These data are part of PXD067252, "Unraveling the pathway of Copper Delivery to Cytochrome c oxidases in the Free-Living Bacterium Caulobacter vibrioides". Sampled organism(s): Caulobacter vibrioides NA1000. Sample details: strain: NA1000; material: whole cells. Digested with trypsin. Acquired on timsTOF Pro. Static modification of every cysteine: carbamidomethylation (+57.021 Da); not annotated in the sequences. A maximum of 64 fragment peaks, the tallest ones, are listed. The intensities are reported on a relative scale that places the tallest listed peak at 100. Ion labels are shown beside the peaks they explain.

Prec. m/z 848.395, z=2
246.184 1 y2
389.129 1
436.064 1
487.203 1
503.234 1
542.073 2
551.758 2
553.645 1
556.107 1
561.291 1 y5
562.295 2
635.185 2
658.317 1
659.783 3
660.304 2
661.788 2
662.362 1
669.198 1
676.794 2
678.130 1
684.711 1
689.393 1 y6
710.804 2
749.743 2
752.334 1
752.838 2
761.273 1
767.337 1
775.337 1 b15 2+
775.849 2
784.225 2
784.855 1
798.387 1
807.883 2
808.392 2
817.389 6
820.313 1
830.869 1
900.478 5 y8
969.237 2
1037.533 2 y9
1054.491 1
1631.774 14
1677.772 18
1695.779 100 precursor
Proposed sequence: EGPNGGM[+15.9949]HPNKADEVK, probability 90%
Chemical formula: C69H110N22O26S | Cleavages seen: 6 of 15 | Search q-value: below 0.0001 | Protein's organism: Caulobacter vibrioides | Neutral mass: 1694.775 Da | Order not fixed by the main ion series: E1-M7, P9-N10, A12-E14